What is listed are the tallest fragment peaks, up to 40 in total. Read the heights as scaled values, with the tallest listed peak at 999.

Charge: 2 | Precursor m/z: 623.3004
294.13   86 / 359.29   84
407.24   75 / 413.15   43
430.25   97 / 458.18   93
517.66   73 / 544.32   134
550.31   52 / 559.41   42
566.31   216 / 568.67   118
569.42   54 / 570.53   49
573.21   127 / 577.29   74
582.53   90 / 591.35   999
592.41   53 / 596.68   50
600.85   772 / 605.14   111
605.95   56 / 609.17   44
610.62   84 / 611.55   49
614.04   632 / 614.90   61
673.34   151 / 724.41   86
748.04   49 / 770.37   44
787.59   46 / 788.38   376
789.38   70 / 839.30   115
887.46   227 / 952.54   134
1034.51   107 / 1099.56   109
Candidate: [Carbamidomethyl]-GPFVDEHLM[Oxidation]K
Match confidence: 90%
Lower-ranked matches: none
Precursor mass error: +0.2 ppm
Matched intensity: 51%
Backbone bonds with an ion: 9 of 9
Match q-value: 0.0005
Marked peaks:
294.13: y2
359.29: b3
407.24: y3
430.25: a4
458.18: b4
517.66: y8^2+
544.32: y4
550.31: b9^2+
566.31: y9^2+
573.21: b5
614.04: precursor-H2O^2+
673.34: y5
770.37: y6-H2O
788.38: y6
789.38: y6 iso1
839.30: b7
887.46: y7
952.54: b8
1034.51: y8
1099.56: b9

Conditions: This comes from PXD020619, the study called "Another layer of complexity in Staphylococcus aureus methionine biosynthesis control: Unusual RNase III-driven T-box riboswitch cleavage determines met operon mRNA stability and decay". Taxon: Staphylococcus aureus subsp. aureus str. Newman. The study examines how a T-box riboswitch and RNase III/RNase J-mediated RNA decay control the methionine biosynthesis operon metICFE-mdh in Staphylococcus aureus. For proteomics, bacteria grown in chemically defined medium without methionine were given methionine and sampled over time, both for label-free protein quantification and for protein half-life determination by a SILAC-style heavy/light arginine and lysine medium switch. Sample conditions: strain: Newman; material: cells; medium: chemically defined medium without methionine; treatment: methionine addition after methionine deprivation; dose: 10 mM methionine; time: 60 min after methionine addition; method: Orbitrap Elite, label-free. enzyme=trypsin. Method used for fragmentation: CID. Low-resolution MS/MS; allow 0.5 m/z on fragment masses.